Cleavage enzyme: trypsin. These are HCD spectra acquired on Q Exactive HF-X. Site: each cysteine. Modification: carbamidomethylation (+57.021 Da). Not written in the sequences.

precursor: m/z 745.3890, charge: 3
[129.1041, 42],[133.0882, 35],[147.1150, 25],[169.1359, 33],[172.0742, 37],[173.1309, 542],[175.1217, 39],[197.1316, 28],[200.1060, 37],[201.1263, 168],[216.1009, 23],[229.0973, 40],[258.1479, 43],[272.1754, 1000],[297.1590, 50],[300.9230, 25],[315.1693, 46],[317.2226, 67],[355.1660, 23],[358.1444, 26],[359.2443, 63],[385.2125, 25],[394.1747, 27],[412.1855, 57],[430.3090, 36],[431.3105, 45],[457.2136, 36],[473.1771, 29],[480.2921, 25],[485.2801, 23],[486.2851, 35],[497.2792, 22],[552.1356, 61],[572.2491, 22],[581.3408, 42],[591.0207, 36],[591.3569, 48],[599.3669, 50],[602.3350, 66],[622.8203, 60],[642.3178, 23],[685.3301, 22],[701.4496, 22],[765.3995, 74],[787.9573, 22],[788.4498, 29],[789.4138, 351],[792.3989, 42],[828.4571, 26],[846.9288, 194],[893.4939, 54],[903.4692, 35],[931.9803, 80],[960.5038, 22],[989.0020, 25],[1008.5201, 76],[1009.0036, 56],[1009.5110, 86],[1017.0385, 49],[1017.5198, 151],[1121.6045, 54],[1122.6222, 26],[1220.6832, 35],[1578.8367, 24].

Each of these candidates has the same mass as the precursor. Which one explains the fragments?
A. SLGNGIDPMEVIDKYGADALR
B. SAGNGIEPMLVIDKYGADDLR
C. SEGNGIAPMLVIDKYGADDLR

SLGNGIDPMEVIDKYGADALR (A).

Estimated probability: 99%
Annotated peaks: internal-GN (172.0742), a2 (173.1309), y1 (175.1217), b2 (201.1263), internal-GNG (229.0973), b3 (258.1479), b4-17 (355.1660), y3 (359.2443), b5-17 (412.1855), internal-DPME (473.1771), y6 (602.3350), internal-PMEVID (685.3301), y7 (765.3995), y14^2 (789.4138), y15^2 (846.9288), y8 (893.4939), y16^2 (903.4692), y17^2 (931.9803), y18^2 (989.0020), y9 (1008.5201), y19-17^2 (1009.0036), y19-17^2 13C (1009.5110), y19^2 (1017.5198), y10 (1121.6045), y11 (1220.6832)